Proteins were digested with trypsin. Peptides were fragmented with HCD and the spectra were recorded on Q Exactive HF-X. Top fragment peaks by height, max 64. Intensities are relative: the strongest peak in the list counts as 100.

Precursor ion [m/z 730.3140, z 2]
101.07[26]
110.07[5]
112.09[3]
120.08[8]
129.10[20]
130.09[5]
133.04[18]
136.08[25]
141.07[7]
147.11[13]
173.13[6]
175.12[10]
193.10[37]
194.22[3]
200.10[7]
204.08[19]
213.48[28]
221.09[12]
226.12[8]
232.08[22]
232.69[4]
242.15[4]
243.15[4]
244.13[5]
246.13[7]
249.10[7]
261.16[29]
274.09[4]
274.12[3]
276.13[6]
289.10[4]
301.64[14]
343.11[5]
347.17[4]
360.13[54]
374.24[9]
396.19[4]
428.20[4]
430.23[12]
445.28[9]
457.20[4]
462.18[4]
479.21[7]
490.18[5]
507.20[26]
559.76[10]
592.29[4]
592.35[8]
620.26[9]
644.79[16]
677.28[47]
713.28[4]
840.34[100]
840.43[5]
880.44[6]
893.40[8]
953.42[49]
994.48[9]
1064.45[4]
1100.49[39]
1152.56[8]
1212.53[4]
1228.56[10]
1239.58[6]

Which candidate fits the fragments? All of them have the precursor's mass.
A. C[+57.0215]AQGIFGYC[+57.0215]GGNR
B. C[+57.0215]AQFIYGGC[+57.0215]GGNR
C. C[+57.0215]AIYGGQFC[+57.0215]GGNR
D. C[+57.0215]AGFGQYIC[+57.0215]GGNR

B
How many b and y ions does each candidate match? 5 for A, 10 for B, 3 for C and 4 for D.

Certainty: secure
Assignments:
m/z 101.07: Imm-Q
m/z 112.09: Imm-R-17
m/z 120.08: Imm-F
m/z 133.04: a1
m/z 136.08: Imm-Y
m/z 175.12: y1
m/z 200.10: internal-AQ
m/z 204.08: a2
m/z 232.08: b2
m/z 276.13: internal-QF
m/z 343.11: b3-17
m/z 347.17: internal-AQF
m/z 360.13: b3
m/z 479.21: a4
m/z 490.18: b4-17
m/z 507.20: b4
m/z 620.26: y6
m/z 677.28: y7
m/z 840.34: y8
m/z 953.42: y9
m/z 1100.49: y10
m/z 1228.56: y11
Another precursor seems to contribute: GYSGTNC[+57.0215]QFAINK, charge 2, m/z 730.33; its peaks: y1 147.11, b2 221.09, y2 261.16, y3 374.24, y4 445.28, y5 592.35, y7 880.44, y8 994.48, y11 1239.58